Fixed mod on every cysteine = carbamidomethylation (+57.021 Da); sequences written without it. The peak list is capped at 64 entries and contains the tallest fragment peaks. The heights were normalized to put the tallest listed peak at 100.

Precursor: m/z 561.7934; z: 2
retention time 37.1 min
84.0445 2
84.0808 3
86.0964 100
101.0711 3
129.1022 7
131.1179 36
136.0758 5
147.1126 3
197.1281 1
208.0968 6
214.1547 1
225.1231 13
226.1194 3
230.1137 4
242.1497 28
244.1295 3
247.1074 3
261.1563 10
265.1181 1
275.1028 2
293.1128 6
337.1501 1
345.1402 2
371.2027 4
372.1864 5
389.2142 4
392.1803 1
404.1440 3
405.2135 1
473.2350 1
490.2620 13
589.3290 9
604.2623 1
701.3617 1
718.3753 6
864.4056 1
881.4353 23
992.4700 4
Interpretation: LQYEVTQNK (0.99)
PTMs: none | Chemical formula: C49H79N13O17 | Bond coverage: 7 of 8 | Protein: Peptide methionine sulfoxide reductase MsrA/MsrB (msrAB, O25011) | Taxon: Helicobacter pylori | Observed mass: 1121.572 Da | Residues whose order the peaks leave open: L1-Q2
Fragment assignments: 84.0445: imm(E-H2O), 84.0808: imm(K-NH3), 86.0964: imm(L/I), 101.0711: imm(Q), 129.1022: y1-H2O, 136.0758: imm(Y), 147.1126: y1, 214.1547: a2, 225.1231: b2-NH3, 230.1137: int TQ, 242.1497: b2, 244.1295: y2-NH3, 261.1563: y2, 265.1181: int YE-CO, 275.1028: int YE-H2O, 293.1128: int YE, 371.2027: y3-H2O, 372.1864: y3-NH3, 389.2142: y3, 392.1803: int YEV, 405.2135: b3, 473.2350: y4-NH3, 490.2620: y4, 589.3290: y5, 718.3753: y6, 864.4056: y7-NH3, 881.4353: y7, 992.4700: y8-NH3

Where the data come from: Sample conditions: organism: Helicobacter pylori. The digestion used trypsin.